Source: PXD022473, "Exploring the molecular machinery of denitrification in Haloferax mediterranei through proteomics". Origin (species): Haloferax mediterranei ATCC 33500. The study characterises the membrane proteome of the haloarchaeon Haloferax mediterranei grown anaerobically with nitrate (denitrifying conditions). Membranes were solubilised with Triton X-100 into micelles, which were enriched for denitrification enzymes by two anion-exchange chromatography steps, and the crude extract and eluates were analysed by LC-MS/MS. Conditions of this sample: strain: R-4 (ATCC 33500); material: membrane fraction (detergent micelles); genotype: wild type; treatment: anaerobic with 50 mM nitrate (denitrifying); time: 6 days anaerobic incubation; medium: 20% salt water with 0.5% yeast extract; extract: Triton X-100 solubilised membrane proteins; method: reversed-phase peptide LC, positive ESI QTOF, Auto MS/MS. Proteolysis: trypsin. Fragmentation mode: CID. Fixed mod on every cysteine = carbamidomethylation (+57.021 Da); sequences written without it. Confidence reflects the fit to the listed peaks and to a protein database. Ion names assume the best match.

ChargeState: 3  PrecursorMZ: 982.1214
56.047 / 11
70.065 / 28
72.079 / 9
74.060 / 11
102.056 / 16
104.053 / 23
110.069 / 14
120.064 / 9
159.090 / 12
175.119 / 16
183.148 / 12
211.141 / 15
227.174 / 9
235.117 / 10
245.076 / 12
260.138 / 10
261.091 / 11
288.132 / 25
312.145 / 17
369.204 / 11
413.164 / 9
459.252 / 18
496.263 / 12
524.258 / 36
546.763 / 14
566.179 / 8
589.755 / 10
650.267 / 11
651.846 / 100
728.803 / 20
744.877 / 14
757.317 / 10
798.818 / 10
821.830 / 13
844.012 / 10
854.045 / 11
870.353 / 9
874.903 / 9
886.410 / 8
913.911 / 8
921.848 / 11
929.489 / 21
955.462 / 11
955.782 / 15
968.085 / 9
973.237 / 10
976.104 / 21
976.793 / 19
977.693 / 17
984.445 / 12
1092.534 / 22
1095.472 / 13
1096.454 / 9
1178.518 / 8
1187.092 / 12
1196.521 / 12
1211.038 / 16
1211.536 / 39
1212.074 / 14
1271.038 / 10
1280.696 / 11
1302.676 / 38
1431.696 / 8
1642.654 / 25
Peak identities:
m/z 70.065: immonium P
m/z 72.079: immonium V
m/z 74.060: a1
m/z 104.053: immonium M
m/z 110.069: immonium H
m/z 159.090: immonium W
m/z 175.119: y1
m/z 227.174: int IL
m/z 235.117: int HP
m/z 245.076: int DE
m/z 260.138: a2
m/z 261.091: int ME
m/z 288.132: b2
m/z 413.164: int EGEP
m/z 459.252: y3
m/z 496.263: a4
m/z 524.258: b4
m/z 589.755: b10-H2O^2
m/z 651.846: y10^2
m/z 728.803: b12^2
m/z 744.877: y12^2
m/z 757.317: b13^2
m/z 821.830: b14^2
m/z 870.353: b15^2
m/z 874.903: y14^2
m/z 886.410: y22^3
m/z 929.489: y7
m/z 976.104: parent-H2O^3
m/z 1092.534: y8
m/z 1095.472: b9
m/z 1178.518: b10-H2O
m/z 1196.521: b10
m/z 1211.038: y20^2
m/z 1211.536: y20^2 M+1
m/z 1271.038: y21-NH3^2
m/z 1302.676: y10
m/z 1431.696: y11
m/z 1642.654: b14
Possible identities:
- TWVHPETDETMEGEPLYEDILFHR, firm, 99%
Modifications: none
Chemical formula: C132H190N32O43S
Calculated mass: 2943.3385 Da
Precursor mass error: +1.3 ppm
Explained intensity: 69%
Bonds covered: 12 of 23
From protein: peptidylprolyl isomerase (ppiB, I3R6V1)
Protein's organism: Haloferax mediterranei